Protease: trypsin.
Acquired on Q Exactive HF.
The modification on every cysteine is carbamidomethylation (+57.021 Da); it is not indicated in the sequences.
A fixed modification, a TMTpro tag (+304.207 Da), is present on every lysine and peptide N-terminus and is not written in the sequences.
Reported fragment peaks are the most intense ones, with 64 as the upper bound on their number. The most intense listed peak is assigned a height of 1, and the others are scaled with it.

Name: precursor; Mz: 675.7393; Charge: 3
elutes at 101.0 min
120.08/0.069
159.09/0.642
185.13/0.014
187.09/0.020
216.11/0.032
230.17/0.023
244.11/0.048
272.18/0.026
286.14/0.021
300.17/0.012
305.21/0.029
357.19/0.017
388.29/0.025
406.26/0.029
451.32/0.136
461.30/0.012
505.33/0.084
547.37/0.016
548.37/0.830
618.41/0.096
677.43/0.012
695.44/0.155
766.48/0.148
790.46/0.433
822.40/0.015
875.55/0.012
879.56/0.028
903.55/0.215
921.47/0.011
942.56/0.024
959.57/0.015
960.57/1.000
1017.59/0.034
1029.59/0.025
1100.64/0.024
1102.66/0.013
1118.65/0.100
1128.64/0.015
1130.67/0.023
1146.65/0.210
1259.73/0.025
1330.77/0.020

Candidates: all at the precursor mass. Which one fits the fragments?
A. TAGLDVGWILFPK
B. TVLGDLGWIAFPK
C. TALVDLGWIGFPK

Result: B, TVLGDLGWIAFPK. Count of matched b and y ions: 6 for A, 14 for B and 5 for C.

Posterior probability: 99%
Peak labels:
- F immonium, 120.08
- W immonium, 159.09
- IA internal, 185.13
- GW-CO internal, 216.11
- GW internal, 244.11
- WI-CO internal, 272.18
- LGD internal, 286.14
- WI internal, 300.17
- cleaved tag, 305.21
- LGW internal, 357.19
- b1, 406.26
- y1, 451.32
- b2, 505.33
- y2, 548.37
- b3, 618.41
- y3-H2O, 677.43
- y3, 695.44
- y4, 766.48
- b5, 790.46
- a6, 875.55
- y5, 879.56
- b6, 903.55
- b7-H2O, 942.56
- b7, 960.57
- a8, 1118.65
- b8-H2O, 1128.64
- b8, 1146.65
- b9, 1259.73
- b10, 1330.77